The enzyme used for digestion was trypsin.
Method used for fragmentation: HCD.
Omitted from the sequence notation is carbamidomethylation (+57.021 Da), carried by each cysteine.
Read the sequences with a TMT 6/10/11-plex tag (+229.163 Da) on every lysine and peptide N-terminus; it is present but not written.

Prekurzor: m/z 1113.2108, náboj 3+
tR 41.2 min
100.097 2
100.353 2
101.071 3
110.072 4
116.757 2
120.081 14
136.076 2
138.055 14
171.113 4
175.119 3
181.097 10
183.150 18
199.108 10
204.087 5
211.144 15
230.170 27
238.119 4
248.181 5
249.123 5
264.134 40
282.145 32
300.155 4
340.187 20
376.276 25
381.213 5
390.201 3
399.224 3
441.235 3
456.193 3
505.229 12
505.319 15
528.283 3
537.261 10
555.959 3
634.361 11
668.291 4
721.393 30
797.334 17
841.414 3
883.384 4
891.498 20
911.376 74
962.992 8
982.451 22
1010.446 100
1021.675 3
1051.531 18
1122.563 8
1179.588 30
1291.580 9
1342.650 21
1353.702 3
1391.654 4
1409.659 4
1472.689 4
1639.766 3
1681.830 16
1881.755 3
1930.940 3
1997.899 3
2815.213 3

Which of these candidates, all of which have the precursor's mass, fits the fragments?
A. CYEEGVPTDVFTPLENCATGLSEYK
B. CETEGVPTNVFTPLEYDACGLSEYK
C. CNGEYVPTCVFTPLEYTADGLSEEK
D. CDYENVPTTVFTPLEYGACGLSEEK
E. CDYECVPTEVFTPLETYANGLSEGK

D
Compare the matched b and y ions: 2 for A, 2 for B, 7 for C, 17 for D and 5 for E.

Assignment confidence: 99%
Assignments:
m/z 376.276: y1
m/z 505.319: y2
m/z 634.361: y3
m/z 721.393: y4
m/z 891.498: y6
m/z 1051.531: y7
m/z 1122.563: y8
m/z 1179.588: y9
m/z 1342.650: y10
m/z 1681.830: y13
m/z 841.414: y13²⁺
m/z 390.201: b1
m/z 505.229: b2
m/z 668.291: b3
m/z 797.334: b4
m/z 911.376: b5
m/z 1010.446: b6
m/z 1291.580: b9-H2O
m/z 883.384: a5
m/z 982.451: a6
m/z 171.113: int GL
m/z 181.097: int PT-H2O
m/z 183.150: int PL-CO
m/z 199.108: int PT
m/z 211.144: int PL
m/z 249.123: int FT
m/z 282.145: int PTT-H2O
m/z 300.155: int PTT
m/z 340.187: int PLE
m/z 399.224: int VPTT
m/z 441.235: int TPLE
m/z 120.081: Imm-F
m/z 136.076: Imm-Y
m/z 230.170: whole tag